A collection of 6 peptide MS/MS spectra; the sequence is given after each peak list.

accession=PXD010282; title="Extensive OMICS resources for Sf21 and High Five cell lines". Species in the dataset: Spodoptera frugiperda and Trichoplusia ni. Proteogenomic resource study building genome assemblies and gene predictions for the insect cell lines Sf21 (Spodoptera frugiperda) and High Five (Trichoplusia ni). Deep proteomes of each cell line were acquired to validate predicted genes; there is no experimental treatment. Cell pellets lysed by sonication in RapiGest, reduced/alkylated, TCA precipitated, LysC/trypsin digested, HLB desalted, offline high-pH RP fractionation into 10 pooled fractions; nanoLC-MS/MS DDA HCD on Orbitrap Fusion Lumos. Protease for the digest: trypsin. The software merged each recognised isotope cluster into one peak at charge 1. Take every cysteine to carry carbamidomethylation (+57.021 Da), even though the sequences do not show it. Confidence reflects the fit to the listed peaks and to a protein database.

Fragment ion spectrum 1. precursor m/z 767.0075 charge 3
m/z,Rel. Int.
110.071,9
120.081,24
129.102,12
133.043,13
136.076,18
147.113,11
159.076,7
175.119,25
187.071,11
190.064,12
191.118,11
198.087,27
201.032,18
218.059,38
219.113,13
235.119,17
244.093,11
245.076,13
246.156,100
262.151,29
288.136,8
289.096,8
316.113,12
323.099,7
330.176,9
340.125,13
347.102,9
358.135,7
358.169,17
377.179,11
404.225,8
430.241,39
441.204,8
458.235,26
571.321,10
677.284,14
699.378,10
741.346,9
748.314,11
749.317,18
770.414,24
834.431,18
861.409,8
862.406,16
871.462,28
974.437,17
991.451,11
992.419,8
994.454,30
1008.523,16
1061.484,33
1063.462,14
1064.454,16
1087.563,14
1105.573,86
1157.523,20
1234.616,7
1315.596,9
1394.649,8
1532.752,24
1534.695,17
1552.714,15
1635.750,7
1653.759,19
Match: GCADELTASCEPHTAQLPDAR 0.99
Order not fixed by the main ion series: G1-C2, D4-L6, P18-D19
Marked peaks:
- y1+, 175.12
- y2+, 246.16
- y4+, 458.24
- y5+, 571.32
- y6+, 699.38
- y7+, 770.41
- y8+, 871.46
- y9+, 1008.52
- y10+, 1105.57
- y11+, 1234.62
- y12+, 1394.65
- y13++, 741.35
- y14+, 1552.71
- y15+, 1653.76
- b2+, 218.06
- b3+, 289.10
- y4-NH3+, 441.20
- y10-H2O+, 1087.56
- y14-H2O+, 1534.70
- y15-H2O+, 1635.75
- a2+, 190.06
- internal AS, 159.08
- internal AD, 187.07
- internal PH, 235.12
- internal DE, 245.08
- internal ADE, 316.11
- internal CAD, 347.10
- Imm-H, 110.07
- Imm-C(cam), 133.04

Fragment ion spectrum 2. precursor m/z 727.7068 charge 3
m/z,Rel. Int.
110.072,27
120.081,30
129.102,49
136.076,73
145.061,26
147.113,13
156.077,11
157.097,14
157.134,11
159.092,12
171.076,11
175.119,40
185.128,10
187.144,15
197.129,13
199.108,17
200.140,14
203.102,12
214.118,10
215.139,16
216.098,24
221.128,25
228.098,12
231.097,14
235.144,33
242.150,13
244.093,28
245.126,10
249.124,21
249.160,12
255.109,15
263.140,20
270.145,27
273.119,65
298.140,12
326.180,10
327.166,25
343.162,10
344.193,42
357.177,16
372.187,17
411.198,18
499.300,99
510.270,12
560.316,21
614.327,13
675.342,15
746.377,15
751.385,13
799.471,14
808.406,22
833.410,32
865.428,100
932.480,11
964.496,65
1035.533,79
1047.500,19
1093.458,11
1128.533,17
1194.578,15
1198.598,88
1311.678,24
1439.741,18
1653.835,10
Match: SGAGVGVVDGALYAVGGHDGPAVR 0.99
Order not fixed by the main ion series: S1-G2, G6-V7, V8-D9, G10-A11, G20-V23
Marked peaks:
- y1+, 175.12
- y5+, 499.30
- y6+, 614.33
- y7+, 751.39
- y8+, 808.41
- y9+, 865.43
- y10+, 964.50
- y11+, 1035.53
- y12+, 1198.60
- y13+, 1311.68
- y15+, 1439.74
- y17+, 1653.84
- b2+, 145.06
- b3+, 216.10
- b4+, 273.12
- b5+, 372.19
- b4-H2O+, 255.11
- b6-H2O+, 411.20
- b7-H2O+, 510.27
- a4+, 245.13
- a5+, 344.19
- internal GV-CO, 129.10
- internal GV, 157.10
- internal AL-CO, 157.13
- internal AL, 185.13
- internal GVG, 214.12
- internal GAL, 242.15
- internal DGA, 244.09
- internal VDGA, 343.16
- internal DGAL, 357.18
- Imm-H, 110.07
- Imm-Y, 136.08

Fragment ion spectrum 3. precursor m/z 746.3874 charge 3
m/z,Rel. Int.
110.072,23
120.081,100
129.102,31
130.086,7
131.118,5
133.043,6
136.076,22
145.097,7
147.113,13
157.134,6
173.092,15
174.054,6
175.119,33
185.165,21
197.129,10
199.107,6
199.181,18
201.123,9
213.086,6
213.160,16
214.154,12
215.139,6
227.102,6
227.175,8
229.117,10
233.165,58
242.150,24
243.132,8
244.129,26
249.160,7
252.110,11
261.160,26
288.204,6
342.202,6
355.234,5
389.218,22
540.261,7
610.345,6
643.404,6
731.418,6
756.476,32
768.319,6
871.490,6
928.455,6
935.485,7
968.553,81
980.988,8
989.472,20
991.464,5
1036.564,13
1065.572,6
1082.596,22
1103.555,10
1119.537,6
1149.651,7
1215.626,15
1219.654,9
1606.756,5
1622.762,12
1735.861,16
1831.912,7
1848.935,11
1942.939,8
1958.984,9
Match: FLQLLCENHNPDLQNLLR 0.99
Order not fixed by the main ion series: F1-L2, C6-N8, P11-D12, L13-L16
Marked peaks:
- y1+, 175.12
- y2+, 288.20
- y6+, 756.48
- y8+, 968.55
- y9+, 1082.60
- y10+, 1219.65
- y13+, 1622.76
- y14+, 1735.86
- y15+, 1848.94
- b2+, 261.16
- b3+, 389.22
- y9-NH3+, 1065.57
- y15-NH3+, 1831.91
- y16-H2O+, 1958.98
- a2+, 233.17
- internal LL-CO, 199.18
- internal DL-CO, 201.12
- internal PD, 213.09
- internal LQ-CO, 214.15
- internal LL, 227.18
- internal DL, 229.12
- internal LQ, 242.15
- internal NH, 252.11
- internal LQL, 355.23
- Imm-H, 110.07
- Imm-F, 120.08
- Imm-C(cam), 133.04

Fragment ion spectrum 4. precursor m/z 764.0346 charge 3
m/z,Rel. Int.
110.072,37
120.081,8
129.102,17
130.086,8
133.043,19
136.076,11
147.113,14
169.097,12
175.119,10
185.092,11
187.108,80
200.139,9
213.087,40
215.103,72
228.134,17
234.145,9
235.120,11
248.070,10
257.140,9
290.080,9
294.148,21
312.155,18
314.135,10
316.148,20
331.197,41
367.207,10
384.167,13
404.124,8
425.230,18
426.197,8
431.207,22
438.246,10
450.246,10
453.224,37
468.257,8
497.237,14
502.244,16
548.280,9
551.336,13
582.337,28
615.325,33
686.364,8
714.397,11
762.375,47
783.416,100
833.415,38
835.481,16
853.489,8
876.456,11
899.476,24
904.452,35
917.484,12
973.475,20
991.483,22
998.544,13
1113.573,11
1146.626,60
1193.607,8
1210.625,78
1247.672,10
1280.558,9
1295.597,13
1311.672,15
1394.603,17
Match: IRDYVDAASCENLPAFHPSK 0.99
Order not fixed by the main ion series: I1-Y4, V5-D6, C10-E11
Marked peaks:
- y1+, 147.11
- y2+, 234.15
- y3+, 331.20
- y4+, 468.26
- y5+, 615.33
- y6+, 686.36
- y7+, 783.42
- b4+, 548.28
- b6+, 762.38
- b7+, 833.42
- b8+, 904.45
- b9+, 991.48
- b11+, 1280.56
- b12+, 1394.60
- y1-H2O+, 129.10
- y1-NH3+, 130.09
- y4-H2O+, 450.25
- b3-H2O+, 367.21
- b9-H2O+, 973.48
- a8+, 876.46
- internal CEN, 404.12
- internal PAFH, 453.22
- Imm-H, 110.07
- Imm-F, 120.08
- Imm-C(cam), 133.04
- Imm-Y, 136.08

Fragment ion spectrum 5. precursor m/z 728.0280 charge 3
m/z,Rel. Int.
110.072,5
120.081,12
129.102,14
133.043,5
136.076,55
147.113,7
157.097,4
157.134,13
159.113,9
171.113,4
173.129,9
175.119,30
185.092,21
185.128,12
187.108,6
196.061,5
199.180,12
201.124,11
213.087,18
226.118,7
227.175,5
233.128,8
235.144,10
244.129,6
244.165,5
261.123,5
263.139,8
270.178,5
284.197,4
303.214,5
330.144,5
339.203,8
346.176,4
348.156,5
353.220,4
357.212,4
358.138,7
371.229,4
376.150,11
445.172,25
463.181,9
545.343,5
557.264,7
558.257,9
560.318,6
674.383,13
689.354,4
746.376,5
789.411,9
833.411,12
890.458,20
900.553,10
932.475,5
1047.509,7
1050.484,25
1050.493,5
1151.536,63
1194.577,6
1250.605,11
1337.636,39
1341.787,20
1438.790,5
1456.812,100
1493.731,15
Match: DPYSILGVSVTCTDEEIKR 0.99
Order not fixed by the main ion series: D1-P2, E16-I17
Marked peaks:
- y1+, 175.12
- y2+, 303.21
- y4+, 545.34
- y5+, 674.38
- y6+, 789.41
- y7+, 890.46
- y8+, 1050.48
- y9+, 1151.54
- y10+, 1250.61
- y11+, 1337.64
- y13+, 1493.73
- b2+, 213.09
- b3+, 376.15
- b4+, 463.18
- b6+, 689.35
- b7+, 746.38
- b9+, 932.48
- b3-H2O+, 358.14
- b4-H2O+, 445.17
- b5-H2O+, 558.26
- a2+, 185.09
- a3+, 348.16
- internal GV-CO, 129.10
- internal GV, 157.10
- internal VS-CO, 159.11
- internal LG, 171.11
- internal SI-CO, 173.13
- internal VS, 187.11
- internal IL-CO, 199.18
- internal SI, 201.12
- internal GVS-H2O, 226.12
- internal IL, 227.18
- internal PY-CO, 233.13
- internal GVS, 244.13
- internal PY, 261.12
- internal ILG, 284.20
- internal EIK-H2O, 353.22
- internal LGVS, 357.21
- internal EIK, 371.23
- Imm-C(cam), 133.04
- Imm-Y, 136.08

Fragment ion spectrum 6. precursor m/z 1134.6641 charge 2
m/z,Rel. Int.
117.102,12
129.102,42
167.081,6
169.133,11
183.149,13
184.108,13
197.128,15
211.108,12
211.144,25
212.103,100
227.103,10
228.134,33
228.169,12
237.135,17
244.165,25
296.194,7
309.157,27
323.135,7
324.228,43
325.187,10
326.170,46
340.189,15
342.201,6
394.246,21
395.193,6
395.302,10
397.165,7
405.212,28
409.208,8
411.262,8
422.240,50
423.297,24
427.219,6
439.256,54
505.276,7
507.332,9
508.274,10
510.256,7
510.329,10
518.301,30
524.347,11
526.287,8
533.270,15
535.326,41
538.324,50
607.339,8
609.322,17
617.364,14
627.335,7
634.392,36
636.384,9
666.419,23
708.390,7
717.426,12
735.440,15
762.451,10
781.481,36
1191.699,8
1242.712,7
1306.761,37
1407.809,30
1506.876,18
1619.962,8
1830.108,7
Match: VQPNPLLVTPELSVPVELVKP 0.90
Order not fixed by the main ion series: V1-Q2, P5-L6, P10-V14, P15-V19, K20-P21
Marked peaks:
- y2+, 244.17
- y7+, 781.48
- y12+, 1306.76
- y13+, 1407.81
- y14+, 1506.88
- y15+, 1619.96
- y17+, 1830.11
- b2+, 228.13
- b3+, 325.19
- b7+, 762.45
- y6-H2O+, 666.42
- y11-H2O+, 1191.70
- b2-NH3+, 211.11
- internal VPV, 296.19
- internal PNP, 309.16
- internal PLL, 324.23
- internal PVE, 326.17
- internal PEL, 340.19
- internal VEL, 342.20
- internal LVTP, 411.26
- internal PNPL, 422.24
- internal PLLV, 423.30
- internal VTPE, 427.22
- internal PVEL, 439.26
- internal PLLVT, 524.35
- internal PELSV, 526.29
- internal PNPLL, 535.33
- internal PVELV, 538.32
- internal PNPLLV, 634.39